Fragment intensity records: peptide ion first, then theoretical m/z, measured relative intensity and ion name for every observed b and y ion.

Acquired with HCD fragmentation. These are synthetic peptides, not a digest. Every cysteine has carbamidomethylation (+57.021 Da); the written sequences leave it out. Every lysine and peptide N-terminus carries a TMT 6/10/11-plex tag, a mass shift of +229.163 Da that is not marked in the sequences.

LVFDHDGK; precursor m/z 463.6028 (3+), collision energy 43
800.410   2% (y5);
704.418   79% (b4);
685.383   5% (y4);
589.391   18% (b3);
548.324   66% (y3);
478.756   4% (b6^2);
442.323   71% (b2);
433.297   100% (y2);
421.242   8% (b5^2);
400.709   2% (y5^2);
376.276   19% (y1);
343.254   90% (b1);
343.195   10% (y4^2)

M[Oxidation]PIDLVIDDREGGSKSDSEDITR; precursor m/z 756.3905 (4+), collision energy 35
1323.675   4% (y22^2);
1218.606   3% (y20^2);
1161.093   2% (y19^2);
1142.633   3% (b8);
1104.551   3% (y18^2);
1055.016   3% (y17^2);
998.474   2% (y16^2);
940.961   4% (y15^2);
922.411   2% (y8);
883.448   17% (y14^2);
882.786   24% (y22^3);
878.771   5% (b20^3);
835.379   2% (y7);
815.453   5% (b5);
805.397   9% (y13^2);
774.398   14% (y19^3);
768.403   3% (b17^3);
740.876   100% (y12^2);
720.352   20% (y6);
712.365   1% (y11^2);
702.369   7% (b4);
665.985   2% (y16^3);
633.320   1% (y5);
627.643   40% (y15^3);
589.301   19% (y14^3);
504.278   5% (y4);
389.251   31% (y3);
377.206   8% (b1);
276.167   3% (y2);
175.119   20% (y1)

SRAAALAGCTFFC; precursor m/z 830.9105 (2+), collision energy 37
1188.636   12% (b10);
927.557   6% (b8);
870.536   12% (b7);
799.499   11% (b6);
741.890   9% (b12^2);
686.415   10% (b5);
668.356   23% (b11^2);
594.821   59% (b10^2);
544.298   49% (b9^2);
473.303   10% (b2);
464.282   15% (b8^2);
435.772   9% (b7^2);
400.253   8% (b6^2);
326.117   67% (y2);
179.048   100% (y1)

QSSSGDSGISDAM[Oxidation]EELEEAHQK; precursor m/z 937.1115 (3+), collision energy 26
1321.607   5% (b12);
1250.570   11% (b11);
1217.529   8% (b21^2);
1212.642   5% (y8);
1153.500   4% (b20^2);
1135.543   5% (b10);
1083.600   4% (y7);
1048.511   19% (b9);
1009.981   11% (y16^2);
970.516   14% (y6);
937.954   100% (y14^2);
935.427   11% (b8);
881.412   7% (y13^2);
878.405   4% (b7);
841.473   14% (y5);
837.896   3% (y12^2);
791.373   15% (b6);
780.382   11% (y11^2);
744.864   5% (y10^2);
712.430   15% (y4);
641.393   22% (y3);
619.325   3% (b4);
606.825   4% (y8^2);
542.303   7% (y7^2);
532.293   3% (b3);
504.334   22% (y2);
485.761   5% (y6^2);
445.261   4% (b2);
421.240   5% (y5^2);
376.276   21% (y1);
358.229   5% (b1);
356.719   12% (y4^2);
321.200   12% (y3^2)

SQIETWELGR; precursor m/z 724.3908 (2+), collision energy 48
1103.557   4% (b7);
974.514   6% (b6);
788.435   36% (b5);
761.394   17% (y6);
687.387   62% (b4);
660.346   10% (y5);
558.345   38% (b3);
474.267   10% (y4);
445.261   87% (b2);
345.224   50% (y3);
317.202   46% (b1);
232.140   22% (y2);
175.119   100% (y1)

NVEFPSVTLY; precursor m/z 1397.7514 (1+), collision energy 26
1216.677   41% (b9);
1103.593   34% (b8);
1002.546   50% (b7);
955.477   1% (y8);
903.477   16% (b6);
826.435   9% (y7);
816.445   6% (b5);
719.393   100% (b4);
679.366   11% (y6);
572.324   38% (b3);
443.282   12% (b2);
344.213   5% (b1)

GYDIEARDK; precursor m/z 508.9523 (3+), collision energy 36
878.446   3% (b6);
807.409   33% (b5);
678.366   20% (b4);
619.833   2% (y8^2);
575.291   7% (b8^2);
565.282   78% (b3);
538.301   2% (y7^2);
517.777   5% (b7^2);
491.303   21% (y2);
480.787   69% (y6^2);
450.255   5% (b2);
424.245   2% (y5^2);
376.276   19% (y1);
359.724   100% (y4^2);
324.206   2% (y3^2);
287.192   3% (b1);
246.155   2% (y2^2)

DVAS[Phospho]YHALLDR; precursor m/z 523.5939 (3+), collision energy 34
724.410   11% (y6);
587.351   100% (y5);
516.314   58% (y4);
515.303   12% (b3);
444.266   10% (b2);
403.230   20% (y3);
362.709   32% (y6^2);
345.197   9% (b1);
290.146   5% (y2);
175.119   39% (y1)

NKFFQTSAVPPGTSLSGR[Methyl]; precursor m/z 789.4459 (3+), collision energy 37
1481.852   4% (b9);
1382.783   9% (b8);
1311.746   4% (b7);
1243.664   4% (y13);
1224.714   2% (b6);
1142.616   5% (y12);
1123.666   4% (b5);
1055.584   3% (y11);
995.608   6% (b4);
984.547   6% (y10);
885.479   100% (y9);
848.539   6% (b3);
838.482   2% (b11^2);
789.956   20% (b10^2);
788.426   44% (y8);
741.429   21% (b9^2);
701.471   5% (b2);
691.895   71% (b8^2);
691.373   23% (y7);
656.377   84% (b7^2);
634.352   16% (y6);
612.861   37% (b6^2);
562.337   37% (b5^2);
533.304   6% (y5);
498.308   15% (b4^2);
446.272   5% (y4);
443.243   58% (y9^2);
424.773   10% (b3^2);
394.717   25% (y8^2);
351.239   7% (b2^2);
344.213   5% (b1);
333.188   5% (y3);
246.156   3% (y2);
189.135   12% (y1)

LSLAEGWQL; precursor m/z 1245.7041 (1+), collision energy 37
986.551   12% (b7);
800.472   56% (b6);
743.450   49% (b5);
614.407   67% (b4);
543.370   62% (b3);
430.286   100% (b2);
343.254   66% (b1)

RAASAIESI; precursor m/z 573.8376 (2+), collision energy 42
1015.573   4% (b8);
928.541   27% (b7);
799.499   31% (b6);
686.415   100% (b5);
615.378   23% (b4);
528.346   5% (b3);
508.290   21% (b8^2);
464.774   89% (b7^2);
457.308   3% (b2);
400.253   61% (b6^2);
348.177   2% (y3);
343.711   94% (b5^2);
308.192   31% (b4^2);
219.134   62% (y2);
132.102   52% (y1)

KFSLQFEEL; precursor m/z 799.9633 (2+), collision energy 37
1338.782   1% (b7);
1209.740   2% (b6);
1062.671   10% (b5);
934.613   8% (b4);
821.529   7% (b3);
734.416   11% (b8^2);
669.895   36% (b7^2);
605.373   30% (b6^2);
587.428   9% (b1);
531.839   100% (b5^2);
467.810   24% (b4^2);
261.145   2% (y2);
132.102   6% (y1)